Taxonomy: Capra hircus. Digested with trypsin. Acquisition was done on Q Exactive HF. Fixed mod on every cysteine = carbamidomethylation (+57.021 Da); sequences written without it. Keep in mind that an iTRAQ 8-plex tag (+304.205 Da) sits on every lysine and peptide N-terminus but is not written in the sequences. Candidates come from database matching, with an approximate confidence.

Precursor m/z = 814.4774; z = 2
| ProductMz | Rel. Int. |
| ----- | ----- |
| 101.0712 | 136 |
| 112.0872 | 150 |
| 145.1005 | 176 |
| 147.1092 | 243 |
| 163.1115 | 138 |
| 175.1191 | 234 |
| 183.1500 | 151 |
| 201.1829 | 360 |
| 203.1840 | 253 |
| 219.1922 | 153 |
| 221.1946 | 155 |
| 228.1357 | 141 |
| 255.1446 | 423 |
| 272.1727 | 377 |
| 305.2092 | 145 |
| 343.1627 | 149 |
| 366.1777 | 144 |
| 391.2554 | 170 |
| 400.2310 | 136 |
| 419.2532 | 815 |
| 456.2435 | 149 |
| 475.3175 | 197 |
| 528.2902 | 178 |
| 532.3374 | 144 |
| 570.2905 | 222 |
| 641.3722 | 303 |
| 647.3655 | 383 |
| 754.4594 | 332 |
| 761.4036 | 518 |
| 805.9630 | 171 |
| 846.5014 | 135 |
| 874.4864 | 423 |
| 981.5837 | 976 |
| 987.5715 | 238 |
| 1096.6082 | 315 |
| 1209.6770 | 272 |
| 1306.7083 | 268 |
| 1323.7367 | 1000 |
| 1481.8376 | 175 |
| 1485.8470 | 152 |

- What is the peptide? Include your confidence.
    NLDNIILQQPR, 99%

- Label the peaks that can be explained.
  175.1191 y1, 272.1727 y2, 400.2310 y3, 528.2902 y4, 641.3722 y5, 754.4594 y6, 981.5837 y8, 1096.6082 y9, 1209.6770 y10, 419.2532 b1, 532.3374 b2, 647.3655 b3, 761.4036 b4, 874.4864 b5, 987.5715 b6, 255.1446 y2-NH3, 391.2554 a1, 846.5014 a5, 805.9630 parent-NH3^2, 228.1357 int(NI), 343.1627 int(LDN), 456.2435 int(LDNI), 101.0712 Imm-Q, 112.0872 Imm-R-NH3

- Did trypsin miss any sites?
  It has none.

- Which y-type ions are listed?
  y1, y2, y3, y4, y5, y6, y8, y9 and y10.

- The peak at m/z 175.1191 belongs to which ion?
  m/z 175.1191 = y1; the last residue (R), charge 1+.

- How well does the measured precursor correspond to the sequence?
  The calculated value is m/z 814.4753, and the resulting error is +2.6 ppm.